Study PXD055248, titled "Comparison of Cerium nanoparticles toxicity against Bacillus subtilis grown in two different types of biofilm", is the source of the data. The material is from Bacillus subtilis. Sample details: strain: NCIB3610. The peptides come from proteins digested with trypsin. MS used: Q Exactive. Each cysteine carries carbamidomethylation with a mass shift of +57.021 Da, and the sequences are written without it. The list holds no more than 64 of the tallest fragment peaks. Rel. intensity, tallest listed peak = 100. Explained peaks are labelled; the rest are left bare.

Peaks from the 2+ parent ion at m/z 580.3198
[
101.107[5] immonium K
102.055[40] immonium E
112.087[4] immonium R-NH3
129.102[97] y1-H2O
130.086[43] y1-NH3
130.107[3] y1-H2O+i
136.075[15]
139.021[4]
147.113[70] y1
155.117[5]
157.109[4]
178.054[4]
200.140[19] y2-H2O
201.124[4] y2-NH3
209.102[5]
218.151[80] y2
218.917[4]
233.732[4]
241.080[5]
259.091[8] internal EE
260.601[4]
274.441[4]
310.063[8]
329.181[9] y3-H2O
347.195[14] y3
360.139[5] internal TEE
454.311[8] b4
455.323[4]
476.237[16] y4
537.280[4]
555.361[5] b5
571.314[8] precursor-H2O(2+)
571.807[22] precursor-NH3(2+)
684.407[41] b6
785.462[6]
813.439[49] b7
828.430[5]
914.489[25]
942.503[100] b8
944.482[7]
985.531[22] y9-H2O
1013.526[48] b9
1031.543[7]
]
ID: RLAITEEEAK
Confidence: high
Mass error: +0.5 ppm
Intensity explained: 85%
Bonds covered: 6 of 9
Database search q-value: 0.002
Source protein: Glutamyl-tRNA(Gln) amidotransferase subunit C (gatC, O06492)
Residues: 17-26
Organism: Bacillus subtilis
Precursor neutral mass: 1158.625 Da
Cleavage: one end was not made by the enzyme
Order taken from the database: R1-I4